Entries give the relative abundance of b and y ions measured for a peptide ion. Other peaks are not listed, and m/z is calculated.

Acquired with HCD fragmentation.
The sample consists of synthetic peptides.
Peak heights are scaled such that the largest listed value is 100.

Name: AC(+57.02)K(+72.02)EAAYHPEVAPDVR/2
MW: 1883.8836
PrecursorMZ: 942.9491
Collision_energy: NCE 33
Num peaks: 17
175.12 24 y1
274.19 99 y2
389.21 2 y3
486.27 13 y4
510.27 3 y9++
557.30 14 y5
627.32 3 y11++
656.37 11 y6
662.84 2 y12++
785.42 6 y7
827.42 4 y14++
882.47 100 y8
1019.53 42 y9
1182.59 24 y10
1253.63 19 y11
1324.66 16 y12
1453.71 10 y13

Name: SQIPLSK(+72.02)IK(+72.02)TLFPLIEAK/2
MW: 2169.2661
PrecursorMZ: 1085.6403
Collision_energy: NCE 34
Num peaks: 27
147.11 7 y1
216.10 100 b2
218.15 16 y2
329.18 29 b3
347.19 15 y3
426.23 4 b4
460.28 15 y4
539.32 1 b5
573.36 3 y5
616.37 1 y10++
626.35 1 b6
670.41 60 y6
677.40 1 b11++
799.46 2 b13++
816.48 1 y13++
817.48 23 y7
826.47 3 b7
912.55 7 b15++
921.55 1 y15++
930.57 8 y8
939.55 2 b8
1031.61 13 y9
1231.73 17 y10
1344.81 7 y11
1544.93 2 y12
1631.96 3 y13
1842.10 2 y15

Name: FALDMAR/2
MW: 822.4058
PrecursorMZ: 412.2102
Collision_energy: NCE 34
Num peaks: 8
175.12 54 y1
219.11 31 b2
246.16 9 y2
303.16 1 y5++
377.20 100 y3
492.22 64 y4
605.31 98 y5
676.34 70 y6

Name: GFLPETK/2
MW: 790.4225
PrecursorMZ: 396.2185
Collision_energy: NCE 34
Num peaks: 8
147.11 15 y1
205.10 43 b2
237.63 9 y4++
248.16 86 y2
318.18 1 b3
377.20 10 y3
474.26 100 y4
587.34 24 y5

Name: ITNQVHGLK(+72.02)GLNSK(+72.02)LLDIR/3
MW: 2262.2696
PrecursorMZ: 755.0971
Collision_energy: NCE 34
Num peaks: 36
175.12 19 y1
202.12 1 y3++
215.14 8 b2
288.20 100 y2
329.18 3 b3
347.19 1 b6++
403.23 14 y3
432.24 7 b8++
457.24 3 b4
516.31 17 y4
532.30 1 b9++
556.31 2 b5
560.81 2 b10++
629.40 28 y5
693.37 5 b6
750.39 8 b7
817.95 1 b14++
829.51 13 y6
854.49 5 y14++
863.47 9 b8
904.03 1 y15++
916.55 23 y7
1025.08 4 y17++
1030.59 29 y8
1063.59 9 b9
1075.60 7 y18++
1120.61 15 b10
1143.67 3 y9
1200.69 12 y10
1233.69 6 b11
1347.74 3 b12
1400.81 3 y11
1434.77 6 b13
1513.89 1 y12
1570.92 6 y13
1707.98 2 y14

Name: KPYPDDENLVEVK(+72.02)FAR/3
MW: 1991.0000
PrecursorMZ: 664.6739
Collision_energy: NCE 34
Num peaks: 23
175.12 19 y1
226.15 7 b2
246.16 8 y2
297.17 3 y4++
346.71 1 y5++
389.22 8 b3
393.22 21 y3
411.23 8 y6++
480.21 7 b8++
536.75 5 b9++
593.34 28 y4
601.30 3 b5
692.41 37 y5
716.33 9 b6
821.45 100 y6
845.37 14 b7
920.52 40 y7
959.41 54 b8
1033.60 4 y8
1072.49 36 b9
1171.56 4 b10
1300.61 4 b11
1399.67 2 b12

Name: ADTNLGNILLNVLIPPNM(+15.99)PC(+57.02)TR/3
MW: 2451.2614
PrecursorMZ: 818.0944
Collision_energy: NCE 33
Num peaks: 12
175.12 100 y1
187.07 26 b2
276.17 12 y2
288.12 14 b3
402.16 17 b4
515.25 54 b5
686.31 15 b7
799.39 56 b8
912.48 44 b9
1025.56 39 b10
1139.61 63 b11
1238.67 94 b12

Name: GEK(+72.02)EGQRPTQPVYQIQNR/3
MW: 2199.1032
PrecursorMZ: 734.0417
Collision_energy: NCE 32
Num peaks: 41
175.12 12 y1
187.07 27 b2
209.11 2 y3++
265.66 1 y4++
287.13 1 b5++
289.16 6 y2
329.69 1 y5++
387.19 62 b3
411.22 7 y6++
417.22 21 y3
429.21 7 b7++
460.75 1 y7++
509.28 37 y8++
516.23 12 b4
528.26 8 b9++
530.30 26 y4
573.31 1 y9++
592.29 18 b10++
623.83 1 y10++
640.82 7 b11++
658.36 37 y5
672.36 3 y11++
690.35 18 b12++
701.31 1 b6
750.41 18 y12++
771.88 1 b13++
814.44 11 y13++
821.43 91 y6
842.95 67 y14++
857.41 17 b7
892.45 1 b15++
907.47 100 y15++
920.49 17 y7
1007.53 30 y16++
1017.55 89 y8
1055.51 9 b9
1145.61 4 y9
1183.57 30 b10
1246.65 1 y10
1343.71 4 y11
1379.69 5 b12

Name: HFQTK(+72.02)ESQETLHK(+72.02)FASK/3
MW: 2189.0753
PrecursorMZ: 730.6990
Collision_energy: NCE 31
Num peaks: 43
147.11 47 y1
234.14 40 y2
285.13 100 b2
305.18 30 y3
357.68 6 b5++
395.22 35 y6++
413.19 24 b3
422.20 14 b6++
451.76 10 y7++
452.25 47 y4
465.72 8 b7++
502.28 4 y8++
514.24 11 b4
529.75 5 b8++
566.80 6 y9++
594.27 11 b9++
644.79 7 b10++
652.37 40 y5
674.35 15 y11++
714.36 66 b5
738.87 6 y12++
769.87 16 b12++
789.43 37 y6
838.93 12 y13++
843.40 30 b6
869.92 22 b13++
889.45 18 y14++
902.51 31 y7
930.43 12 b7
943.46 18 b14++
953.48 17 y15++
978.98 18 b15++
1003.56 36 y8
1022.49 11 b16++
1027.02 29 y16++
1058.49 5 b8
1132.60 26 y9
1187.53 7 b9
1260.66 12 y10
1288.58 4 b10
1347.69 6 y11
1401.66 7 b11
1476.73 10 y12

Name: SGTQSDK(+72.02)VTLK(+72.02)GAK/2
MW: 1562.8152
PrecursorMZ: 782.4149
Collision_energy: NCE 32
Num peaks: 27
145.06 21 b2
147.11 23 y1
218.15 14 y2
246.11 16 b3
275.17 70 y3
374.17 10 b4
461.20 4 b5
475.29 50 y4
494.81 3 y8++
576.23 4 b6
588.37 22 y5
595.83 1 y10++
645.33 3 b11++
659.86 2 y11++
689.42 66 y6
710.39 11 y12++
738.90 1 y13++
776.34 4 b7
788.49 53 y7
875.41 5 b8
976.46 2 b9
988.60 25 y8
1089.54 1 b10
1103.63 35 y9
1190.66 100 y10
1318.72 7 y11
1476.79 1 y13

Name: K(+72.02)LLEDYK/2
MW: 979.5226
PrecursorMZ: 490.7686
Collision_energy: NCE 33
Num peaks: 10
147.11 48 y1
310.18 98 y2
314.21 41 b2
425.20 27 y3
427.29 21 b3
554.25 26 y4
556.33 6 b4
667.33 100 y5
671.36 7 b5
780.41 49 y6

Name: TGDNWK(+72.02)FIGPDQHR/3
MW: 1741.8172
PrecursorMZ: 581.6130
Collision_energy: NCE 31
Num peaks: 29
156.59 1 y2++
159.08 23 b2
175.12 40 y1
220.62 3 y3++
274.10 6 b3
312.18 11 y2
326.66 22 y5++
355.17 41 y6++
387.67 7 b6++
388.15 13 b4
411.71 4 y7++
440.24 19 y3
485.25 5 y8++
555.26 12 y4
574.23 7 b5
585.31 7 y9++
652.32 39 y5
678.35 13 y10++
709.34 100 y6
735.37 3 y11++
774.34 10 b6
792.88 1 y12++
821.39 2 y13++
822.42 27 y7
921.41 9 b7
969.49 21 y8
1034.49 1 b8
1169.61 1 y9
1355.69 1 y10

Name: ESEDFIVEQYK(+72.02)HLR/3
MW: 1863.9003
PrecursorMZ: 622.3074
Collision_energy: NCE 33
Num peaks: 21
175.12 38 y1
217.08 15 b2
288.20 25 y2
313.19 2 y4++
394.72 4 y5++
425.26 42 y3
458.75 10 y6++
523.27 32 y7++
572.81 74 y8++
608.22 2 b5
625.38 38 y4
629.35 33 y9++
702.89 18 y10++
760.40 12 y11++
788.44 62 y5
824.92 3 y12++
868.44 2 y13++
916.50 60 y6
1045.54 100 y7
1144.61 63 y8
1257.69 7 y9

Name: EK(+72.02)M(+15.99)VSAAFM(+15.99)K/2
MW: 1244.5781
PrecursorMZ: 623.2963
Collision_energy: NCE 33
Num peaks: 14
147.11 66 y1
294.15 66 y2
330.17 42 b2
385.20 2 y7++
441.22 41 y3
458.72 2 y8++
477.20 13 b3
512.25 29 y4
558.78 4 y9++
583.29 38 y5
670.32 100 y6
769.39 47 y7
805.38 6 b7
916.43 39 y8